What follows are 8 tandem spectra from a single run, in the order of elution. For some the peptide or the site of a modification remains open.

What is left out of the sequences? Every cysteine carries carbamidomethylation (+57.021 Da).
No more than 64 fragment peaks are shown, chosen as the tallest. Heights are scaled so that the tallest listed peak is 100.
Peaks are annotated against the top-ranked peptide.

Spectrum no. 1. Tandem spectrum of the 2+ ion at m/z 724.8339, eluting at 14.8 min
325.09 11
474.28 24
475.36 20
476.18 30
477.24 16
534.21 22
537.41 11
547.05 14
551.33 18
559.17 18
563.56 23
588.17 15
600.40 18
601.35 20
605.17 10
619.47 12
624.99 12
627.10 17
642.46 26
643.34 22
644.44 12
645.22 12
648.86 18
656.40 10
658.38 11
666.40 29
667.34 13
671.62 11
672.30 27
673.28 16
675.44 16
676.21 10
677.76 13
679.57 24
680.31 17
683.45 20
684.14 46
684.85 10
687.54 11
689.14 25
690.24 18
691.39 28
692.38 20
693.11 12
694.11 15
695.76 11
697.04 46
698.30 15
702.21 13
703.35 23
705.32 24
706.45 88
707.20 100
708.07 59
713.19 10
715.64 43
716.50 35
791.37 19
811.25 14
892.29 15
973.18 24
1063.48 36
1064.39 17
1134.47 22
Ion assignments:
534.21  y6
605.17  y7
791.37  y9
892.29  y10
1063.48  y12
1134.47  y13
675.44  y16++
658.38  b8
715.64  prec-H2O++
1064.39  y12 isotope
Interpretation: VSGAAGNTADAGGGSEK - fairly confident, 90%
Cleavages seen: 7 of 16

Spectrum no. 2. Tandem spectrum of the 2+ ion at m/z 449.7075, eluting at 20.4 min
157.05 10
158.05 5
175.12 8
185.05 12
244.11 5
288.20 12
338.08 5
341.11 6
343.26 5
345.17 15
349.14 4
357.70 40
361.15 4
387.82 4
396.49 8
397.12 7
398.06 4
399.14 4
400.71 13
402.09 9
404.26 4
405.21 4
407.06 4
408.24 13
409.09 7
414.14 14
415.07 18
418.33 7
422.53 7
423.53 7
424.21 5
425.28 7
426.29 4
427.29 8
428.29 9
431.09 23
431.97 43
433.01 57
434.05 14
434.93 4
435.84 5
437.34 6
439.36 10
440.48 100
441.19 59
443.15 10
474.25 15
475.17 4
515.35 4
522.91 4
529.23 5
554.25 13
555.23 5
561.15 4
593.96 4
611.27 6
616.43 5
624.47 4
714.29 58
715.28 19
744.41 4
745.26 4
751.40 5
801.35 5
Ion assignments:
175.12  y1
338.08  y2
554.25  y4
714.29  y5
357.70  y5++
185.05  b2
345.17  b3
561.15  b5
157.05  a2 or y1-H2O
414.14  b4-H2O or y6++
440.48  prec-H2O++
555.23  y4 isotope
715.28  y5 isotope
Interpretation: AICSEYR - leaning, 80%

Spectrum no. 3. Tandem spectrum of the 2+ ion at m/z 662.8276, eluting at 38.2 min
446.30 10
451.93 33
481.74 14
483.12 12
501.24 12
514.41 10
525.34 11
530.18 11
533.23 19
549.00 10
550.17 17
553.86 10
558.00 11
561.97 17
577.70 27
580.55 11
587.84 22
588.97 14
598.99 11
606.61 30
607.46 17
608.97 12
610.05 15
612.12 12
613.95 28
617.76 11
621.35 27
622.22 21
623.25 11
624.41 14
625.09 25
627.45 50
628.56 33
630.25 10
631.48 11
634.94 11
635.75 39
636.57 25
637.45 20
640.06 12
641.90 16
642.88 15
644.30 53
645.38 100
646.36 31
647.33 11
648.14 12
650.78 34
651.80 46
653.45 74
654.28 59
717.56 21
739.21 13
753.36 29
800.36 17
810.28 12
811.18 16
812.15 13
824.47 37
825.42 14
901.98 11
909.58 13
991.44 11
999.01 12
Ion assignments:
446.30  y4
533.23  y5
753.36  y7
824.47  y8
561.97  y11++
501.24  b5
483.12  b5-H2O
653.45  prec-H2O++
825.42  y8 isotope
Interpretation: SDQGIAGYSTAVR - tentative, 60%

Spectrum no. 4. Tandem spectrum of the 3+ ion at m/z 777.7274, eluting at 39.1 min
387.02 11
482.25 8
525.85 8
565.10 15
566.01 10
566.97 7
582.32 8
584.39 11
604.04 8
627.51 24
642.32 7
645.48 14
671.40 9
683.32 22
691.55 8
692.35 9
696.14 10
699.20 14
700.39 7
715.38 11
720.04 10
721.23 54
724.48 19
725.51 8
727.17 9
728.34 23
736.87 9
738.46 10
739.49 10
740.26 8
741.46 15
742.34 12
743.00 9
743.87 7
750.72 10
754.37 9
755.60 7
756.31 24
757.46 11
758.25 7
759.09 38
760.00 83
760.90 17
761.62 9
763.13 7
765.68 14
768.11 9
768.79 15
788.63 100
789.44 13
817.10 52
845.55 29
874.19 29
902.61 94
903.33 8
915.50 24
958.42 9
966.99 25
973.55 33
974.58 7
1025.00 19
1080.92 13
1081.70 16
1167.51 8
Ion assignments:
671.40  y6
627.51  y13++
691.55  y15++
788.63  y17++
817.10  y18++
845.55  y19++
874.19  y20++
902.61  y21++
1080.92  y24++
721.23  y24+++
754.37  y25+++
642.32  b7
699.20  b8
756.31  b9
645.48  b15++
760.00  b18++
724.48  y7-H2O
700.39  b8 isotope
725.51  y7-H2O isotope
757.46  b9 isotope
Interpretation: AVLDEGGGGPPGAPNGGDAAVATRPK - fairly confident, 90%
Cleavages seen: 12 of 25

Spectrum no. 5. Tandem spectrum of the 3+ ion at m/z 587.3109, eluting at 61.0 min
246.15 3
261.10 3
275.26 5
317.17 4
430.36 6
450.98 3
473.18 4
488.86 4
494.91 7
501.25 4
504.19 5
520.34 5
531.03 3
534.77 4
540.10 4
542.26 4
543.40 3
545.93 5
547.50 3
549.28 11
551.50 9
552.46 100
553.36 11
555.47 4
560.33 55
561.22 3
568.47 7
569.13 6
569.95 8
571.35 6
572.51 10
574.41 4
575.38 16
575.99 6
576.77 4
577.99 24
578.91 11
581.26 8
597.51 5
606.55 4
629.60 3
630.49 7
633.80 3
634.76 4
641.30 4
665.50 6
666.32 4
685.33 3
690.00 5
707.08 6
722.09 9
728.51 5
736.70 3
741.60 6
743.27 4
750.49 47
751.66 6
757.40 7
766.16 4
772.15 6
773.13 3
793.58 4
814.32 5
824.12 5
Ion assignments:
549.28  y5
750.49  y13++
261.10  b2
Interpretation: LFSFNYKPLTPYGGR - leaning, 65%

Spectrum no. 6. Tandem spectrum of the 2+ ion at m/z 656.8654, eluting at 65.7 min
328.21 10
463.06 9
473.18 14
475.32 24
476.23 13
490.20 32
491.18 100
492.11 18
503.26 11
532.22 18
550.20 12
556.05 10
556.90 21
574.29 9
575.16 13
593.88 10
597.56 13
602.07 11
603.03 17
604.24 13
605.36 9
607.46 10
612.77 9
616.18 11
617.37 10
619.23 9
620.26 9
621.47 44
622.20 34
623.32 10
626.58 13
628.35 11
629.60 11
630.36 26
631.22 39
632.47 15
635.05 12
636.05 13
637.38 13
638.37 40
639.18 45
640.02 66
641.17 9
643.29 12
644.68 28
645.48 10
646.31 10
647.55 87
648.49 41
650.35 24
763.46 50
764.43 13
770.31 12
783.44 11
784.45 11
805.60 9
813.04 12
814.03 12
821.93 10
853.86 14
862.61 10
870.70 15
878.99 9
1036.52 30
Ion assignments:
503.26  y4
650.35  y5
763.46  y6
862.61  y7
475.32  y8++
1036.52  y9
550.20  b5
532.22  b5-H2O
647.55  prec-H2O++
764.43  y6 isotope
Interpretation: YLSSVLFQSIR - fairly confident, 95%
Cleavages seen: 6 of 10

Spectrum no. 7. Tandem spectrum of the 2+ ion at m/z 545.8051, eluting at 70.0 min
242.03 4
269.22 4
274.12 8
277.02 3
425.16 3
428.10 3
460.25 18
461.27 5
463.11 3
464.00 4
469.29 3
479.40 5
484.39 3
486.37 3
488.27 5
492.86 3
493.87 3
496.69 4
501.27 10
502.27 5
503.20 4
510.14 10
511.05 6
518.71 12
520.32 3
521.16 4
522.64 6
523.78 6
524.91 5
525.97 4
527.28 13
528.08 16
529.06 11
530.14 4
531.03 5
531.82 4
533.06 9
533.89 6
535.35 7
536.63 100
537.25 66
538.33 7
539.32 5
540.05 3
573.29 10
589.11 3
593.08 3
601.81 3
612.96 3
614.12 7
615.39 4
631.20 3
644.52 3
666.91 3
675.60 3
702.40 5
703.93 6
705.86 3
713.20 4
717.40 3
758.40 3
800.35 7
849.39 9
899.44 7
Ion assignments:
274.12  y2
460.25  y3
573.29  y4
702.40  y5
849.39  y6
242.03  b2
501.27  b4-NH3
800.35  b6-NH3
899.44  b7-NH3
536.63  prec-H2O++
461.27  y3 isotope
Interpretation: QLFELWVR - leaning, 70%

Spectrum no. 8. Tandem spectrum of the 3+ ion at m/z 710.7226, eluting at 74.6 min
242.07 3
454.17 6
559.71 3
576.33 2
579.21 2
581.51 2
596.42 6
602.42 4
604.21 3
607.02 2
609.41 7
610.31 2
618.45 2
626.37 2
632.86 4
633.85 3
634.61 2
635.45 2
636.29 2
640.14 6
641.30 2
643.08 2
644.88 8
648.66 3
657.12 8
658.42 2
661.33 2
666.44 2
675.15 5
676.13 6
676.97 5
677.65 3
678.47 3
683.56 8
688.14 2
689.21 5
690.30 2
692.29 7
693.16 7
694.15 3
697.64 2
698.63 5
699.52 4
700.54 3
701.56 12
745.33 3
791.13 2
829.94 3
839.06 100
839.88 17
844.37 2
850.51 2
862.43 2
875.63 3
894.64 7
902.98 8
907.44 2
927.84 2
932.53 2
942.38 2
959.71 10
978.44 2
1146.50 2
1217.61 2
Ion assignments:
632.86  y12++
839.06  y16++
902.98  y17++
959.71  y18++
666.44  b6
Interpretation: VLLQPDSIPALEDALATAHR - fairly confident, 90%
Cleavages seen: 5 of 19

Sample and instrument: Proteins were proteolysed with trypsin. Tandem mass spectra were obtained by CID. Fragment masses are of low resolution, good to about 0.5 m/z.